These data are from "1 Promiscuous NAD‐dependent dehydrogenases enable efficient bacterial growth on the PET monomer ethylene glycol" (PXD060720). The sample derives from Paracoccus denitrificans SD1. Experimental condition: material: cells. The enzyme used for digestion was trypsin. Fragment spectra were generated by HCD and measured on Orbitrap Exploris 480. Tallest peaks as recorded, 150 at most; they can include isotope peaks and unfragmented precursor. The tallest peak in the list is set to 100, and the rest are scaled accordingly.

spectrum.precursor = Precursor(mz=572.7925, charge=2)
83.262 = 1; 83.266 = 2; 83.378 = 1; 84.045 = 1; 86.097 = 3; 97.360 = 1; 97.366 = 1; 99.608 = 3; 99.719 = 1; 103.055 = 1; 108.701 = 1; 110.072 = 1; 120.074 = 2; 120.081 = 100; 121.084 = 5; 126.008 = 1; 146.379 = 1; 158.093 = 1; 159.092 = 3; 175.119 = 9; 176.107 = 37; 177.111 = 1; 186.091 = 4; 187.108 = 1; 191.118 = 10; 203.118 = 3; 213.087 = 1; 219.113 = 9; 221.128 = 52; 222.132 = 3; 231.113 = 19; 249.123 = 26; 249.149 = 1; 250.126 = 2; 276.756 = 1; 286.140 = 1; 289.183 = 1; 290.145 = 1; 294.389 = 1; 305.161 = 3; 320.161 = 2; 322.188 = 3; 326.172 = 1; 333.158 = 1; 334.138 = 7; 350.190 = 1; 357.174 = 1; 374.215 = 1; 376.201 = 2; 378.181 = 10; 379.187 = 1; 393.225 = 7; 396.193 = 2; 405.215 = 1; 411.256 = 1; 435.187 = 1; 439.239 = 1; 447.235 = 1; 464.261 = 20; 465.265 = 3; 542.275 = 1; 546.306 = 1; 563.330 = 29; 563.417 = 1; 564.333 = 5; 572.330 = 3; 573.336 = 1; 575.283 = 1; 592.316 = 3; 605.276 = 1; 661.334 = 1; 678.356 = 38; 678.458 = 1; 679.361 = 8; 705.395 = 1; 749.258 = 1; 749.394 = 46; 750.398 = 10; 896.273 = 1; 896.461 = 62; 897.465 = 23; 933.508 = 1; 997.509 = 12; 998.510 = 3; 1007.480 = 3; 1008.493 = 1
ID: FTFADVAAFR, high, 99%
Modifications: none | Calculated mass: 1143.5713 Da | Error: -0.7 ppm | Explained intensity: 85% | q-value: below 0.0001 | Neutral mass: 1143.570 Da | Residues whose order the peaks leave open: none
Interpreted peaks:
ion	m/z
imm. F	120.081
imm. F isotope	121.084
y1-NH3	158.093
y1	175.119
int(FA-CO)	191.118
int(FA)	219.113
a2	221.128
a2 isotope	222.132
b2-H2O	231.113
b2	249.123
b2 isotope	250.126
int(ADV)	286.140
y2-NH3	305.161
int(TFA)	320.161
y2	322.188
int(FAD)	334.138
int(ADVA)	357.174
y3-NH3	376.201
b3-H2O	378.181
b3-H2O isotope	379.187
y3	393.225
b3	396.193
int(TFAD)	435.187
y4-NH3	447.235
y4	464.261
y4 isotope	465.265
y5-NH3	546.306
y5	563.330
y5 isotope	564.333
y6-NH3	661.334
y6	678.356
y6 isotope	679.361
y7	749.394
y7 isotope	750.398
y8	896.461
y8 isotope	897.465
y9	997.509
y9 isotope	998.510
Likely also present: LPDLIAFAQR (2+), giving b3 326.172, y3 374.215, y5 592.316, y8 933.508